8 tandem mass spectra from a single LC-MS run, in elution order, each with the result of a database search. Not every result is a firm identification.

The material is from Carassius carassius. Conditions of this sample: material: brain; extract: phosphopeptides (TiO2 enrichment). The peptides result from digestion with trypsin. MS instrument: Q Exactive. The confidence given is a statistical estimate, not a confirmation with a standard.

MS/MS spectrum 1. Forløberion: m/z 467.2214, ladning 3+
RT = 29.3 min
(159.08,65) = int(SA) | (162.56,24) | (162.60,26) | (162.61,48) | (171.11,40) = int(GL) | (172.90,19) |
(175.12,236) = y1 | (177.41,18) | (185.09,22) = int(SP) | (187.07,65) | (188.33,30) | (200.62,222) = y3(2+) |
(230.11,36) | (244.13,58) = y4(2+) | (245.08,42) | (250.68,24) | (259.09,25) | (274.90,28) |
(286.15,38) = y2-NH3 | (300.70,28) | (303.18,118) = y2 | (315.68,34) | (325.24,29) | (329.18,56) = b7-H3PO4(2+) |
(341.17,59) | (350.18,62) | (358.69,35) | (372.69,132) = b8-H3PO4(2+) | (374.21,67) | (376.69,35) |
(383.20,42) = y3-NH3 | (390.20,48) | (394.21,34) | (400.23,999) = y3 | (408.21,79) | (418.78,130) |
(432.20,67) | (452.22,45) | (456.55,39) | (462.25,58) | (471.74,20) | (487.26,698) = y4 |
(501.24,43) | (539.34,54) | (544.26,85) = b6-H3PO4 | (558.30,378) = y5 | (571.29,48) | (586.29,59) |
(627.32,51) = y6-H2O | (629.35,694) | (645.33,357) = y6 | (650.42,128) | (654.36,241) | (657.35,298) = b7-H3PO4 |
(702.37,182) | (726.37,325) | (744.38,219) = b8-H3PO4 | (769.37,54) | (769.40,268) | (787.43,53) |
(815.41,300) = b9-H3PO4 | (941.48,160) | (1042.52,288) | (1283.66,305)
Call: GS[+79.9663]FRGGLSASPQR
Probability correct: 0.99
Error: +1.3 ppm; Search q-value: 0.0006

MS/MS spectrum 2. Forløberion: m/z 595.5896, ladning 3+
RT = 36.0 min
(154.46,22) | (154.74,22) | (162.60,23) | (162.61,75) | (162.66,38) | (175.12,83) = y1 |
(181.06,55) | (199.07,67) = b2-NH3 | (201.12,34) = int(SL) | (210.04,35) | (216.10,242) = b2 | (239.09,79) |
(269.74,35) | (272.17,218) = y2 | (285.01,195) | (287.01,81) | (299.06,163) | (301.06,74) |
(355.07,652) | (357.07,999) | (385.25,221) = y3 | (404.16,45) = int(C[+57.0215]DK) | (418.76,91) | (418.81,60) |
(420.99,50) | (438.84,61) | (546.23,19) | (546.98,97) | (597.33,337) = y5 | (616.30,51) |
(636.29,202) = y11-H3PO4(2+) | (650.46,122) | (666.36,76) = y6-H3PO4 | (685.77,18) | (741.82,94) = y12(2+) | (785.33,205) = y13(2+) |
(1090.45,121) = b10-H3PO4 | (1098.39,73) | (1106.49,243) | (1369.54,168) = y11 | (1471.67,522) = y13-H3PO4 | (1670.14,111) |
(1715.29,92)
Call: SQSLSC[+57.0215]DKDS[+79.9663]PDLPR
Probability correct: 0.98
Error: +1.2 ppm

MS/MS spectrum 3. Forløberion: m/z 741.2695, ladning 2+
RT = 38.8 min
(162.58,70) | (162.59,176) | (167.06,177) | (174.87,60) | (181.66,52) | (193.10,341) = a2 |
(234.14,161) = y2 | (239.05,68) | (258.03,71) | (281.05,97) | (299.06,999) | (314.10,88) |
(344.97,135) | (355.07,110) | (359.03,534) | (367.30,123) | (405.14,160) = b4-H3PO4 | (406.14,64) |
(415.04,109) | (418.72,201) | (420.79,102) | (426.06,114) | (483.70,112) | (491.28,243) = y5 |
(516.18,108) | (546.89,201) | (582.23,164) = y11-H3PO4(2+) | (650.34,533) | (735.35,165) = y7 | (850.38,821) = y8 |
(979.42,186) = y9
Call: GYS[+79.9663]DEDDESGLSK
Probability correct: 0.98
Error: +0.1 ppm

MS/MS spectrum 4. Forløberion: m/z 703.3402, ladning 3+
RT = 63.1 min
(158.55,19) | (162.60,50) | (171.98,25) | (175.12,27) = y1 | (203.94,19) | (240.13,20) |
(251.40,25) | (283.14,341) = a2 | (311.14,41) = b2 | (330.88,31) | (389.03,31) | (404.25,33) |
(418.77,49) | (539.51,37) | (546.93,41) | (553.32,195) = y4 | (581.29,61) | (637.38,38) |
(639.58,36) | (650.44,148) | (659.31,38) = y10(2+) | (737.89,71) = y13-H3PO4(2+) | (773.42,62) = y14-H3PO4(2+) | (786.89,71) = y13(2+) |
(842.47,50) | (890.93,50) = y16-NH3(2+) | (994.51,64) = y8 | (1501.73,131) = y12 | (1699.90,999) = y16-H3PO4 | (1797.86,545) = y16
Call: YFGPAAALRS[+79.9663]PQTDHLQR
Probability correct: 0.90
Error: -0.6 ppm; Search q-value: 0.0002

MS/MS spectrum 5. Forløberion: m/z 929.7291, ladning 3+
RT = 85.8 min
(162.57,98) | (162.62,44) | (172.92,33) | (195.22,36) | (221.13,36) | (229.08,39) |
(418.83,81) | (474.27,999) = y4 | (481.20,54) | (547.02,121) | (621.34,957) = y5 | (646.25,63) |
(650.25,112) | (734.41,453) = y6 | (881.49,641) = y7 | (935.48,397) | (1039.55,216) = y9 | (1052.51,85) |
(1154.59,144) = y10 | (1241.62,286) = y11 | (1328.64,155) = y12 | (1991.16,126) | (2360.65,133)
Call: QGSKDSTDGS[+79.9663]TNSNSSDGTFIFPTTR
Probability correct: 0.20
Close rivals: QGSKDS[+79.9663]TDGSTNSNSSDGTFIFPTTR - 0.20; QGS[+79.9663]KDSTDGSTNSNSSDGTFIFPTTR - 0.20; QGSKDSTDGSTNS[+79.9663]NSSDGTFIFPTTR - 0.15
Same sequence; the site is what is uncertain.

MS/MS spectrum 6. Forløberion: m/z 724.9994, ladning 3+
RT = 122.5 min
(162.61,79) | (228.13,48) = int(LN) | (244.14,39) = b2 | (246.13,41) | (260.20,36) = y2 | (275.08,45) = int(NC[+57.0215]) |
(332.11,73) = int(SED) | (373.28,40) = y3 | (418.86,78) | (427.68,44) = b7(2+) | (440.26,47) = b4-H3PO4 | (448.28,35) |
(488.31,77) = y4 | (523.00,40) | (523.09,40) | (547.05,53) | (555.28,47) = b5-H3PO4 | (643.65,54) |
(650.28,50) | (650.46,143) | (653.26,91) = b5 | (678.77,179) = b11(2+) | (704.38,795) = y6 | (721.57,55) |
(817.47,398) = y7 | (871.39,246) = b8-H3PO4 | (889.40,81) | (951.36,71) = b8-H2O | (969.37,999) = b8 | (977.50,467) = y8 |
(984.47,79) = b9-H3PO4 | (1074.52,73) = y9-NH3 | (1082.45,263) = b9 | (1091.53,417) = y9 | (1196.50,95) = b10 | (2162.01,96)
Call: SRT[+79.9663]LDNSDLNC[+57.0215]LSEDLLK
Probability correct: 0.90
Close rivals: S[+79.9663]RTLDNSDLNC[+57.0215]LSEDLLK - 0.10
Same sequence; the site is what is uncertain.
Error: -0.3 ppm; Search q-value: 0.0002

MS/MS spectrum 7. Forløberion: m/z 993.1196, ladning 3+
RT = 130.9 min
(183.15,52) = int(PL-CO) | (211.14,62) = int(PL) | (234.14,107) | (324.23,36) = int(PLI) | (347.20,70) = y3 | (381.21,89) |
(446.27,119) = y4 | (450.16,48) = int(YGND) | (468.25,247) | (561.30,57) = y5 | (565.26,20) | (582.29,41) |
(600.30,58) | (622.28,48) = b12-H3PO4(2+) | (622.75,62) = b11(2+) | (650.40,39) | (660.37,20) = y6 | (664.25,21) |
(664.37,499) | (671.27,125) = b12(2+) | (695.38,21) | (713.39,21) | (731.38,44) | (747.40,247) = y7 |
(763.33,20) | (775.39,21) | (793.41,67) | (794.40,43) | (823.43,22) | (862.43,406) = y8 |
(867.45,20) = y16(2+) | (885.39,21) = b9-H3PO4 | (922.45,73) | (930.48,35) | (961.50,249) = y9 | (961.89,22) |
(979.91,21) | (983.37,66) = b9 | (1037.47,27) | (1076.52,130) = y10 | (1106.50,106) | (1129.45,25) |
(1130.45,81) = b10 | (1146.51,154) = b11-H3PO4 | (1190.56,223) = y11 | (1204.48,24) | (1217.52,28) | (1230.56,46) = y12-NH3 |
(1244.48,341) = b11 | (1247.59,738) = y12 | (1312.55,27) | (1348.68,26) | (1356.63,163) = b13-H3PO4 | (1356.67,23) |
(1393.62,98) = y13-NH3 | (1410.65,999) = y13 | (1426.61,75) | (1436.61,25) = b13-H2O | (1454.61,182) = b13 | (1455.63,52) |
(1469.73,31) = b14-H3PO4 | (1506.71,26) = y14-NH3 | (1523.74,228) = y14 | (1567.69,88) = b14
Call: DKAS[+79.9663]PSSTEFNPLIYGNDVDSVDVATR
Probability correct: 0.75
Close rivals: DKASPS[+79.9663]STEFNPLIYGNDVDSVDVATR - 0.10; DKASPSS[+79.9663]TEFNPLIYGNDVDSVDVATR - 0.10
Same sequence; the site is what is uncertain.

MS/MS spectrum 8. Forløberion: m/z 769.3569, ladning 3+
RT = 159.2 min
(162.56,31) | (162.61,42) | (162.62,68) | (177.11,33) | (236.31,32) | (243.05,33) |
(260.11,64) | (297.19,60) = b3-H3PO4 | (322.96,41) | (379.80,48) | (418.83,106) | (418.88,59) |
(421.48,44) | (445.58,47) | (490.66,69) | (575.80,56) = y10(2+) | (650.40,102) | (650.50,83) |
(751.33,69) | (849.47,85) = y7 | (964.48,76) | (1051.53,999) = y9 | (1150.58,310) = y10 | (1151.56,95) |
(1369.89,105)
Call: KS[+79.9663]VPMDMSSLVSDSFAHLFK
Probability correct: 0.45
Close rivals: KSVPMDMS[+79.9663]SLVSDSFAHLFK - 0.30; KSVPMDMSS[+79.9663]LVSDSFAHLFK - 0.15
Same sequence; the site is what is uncertain.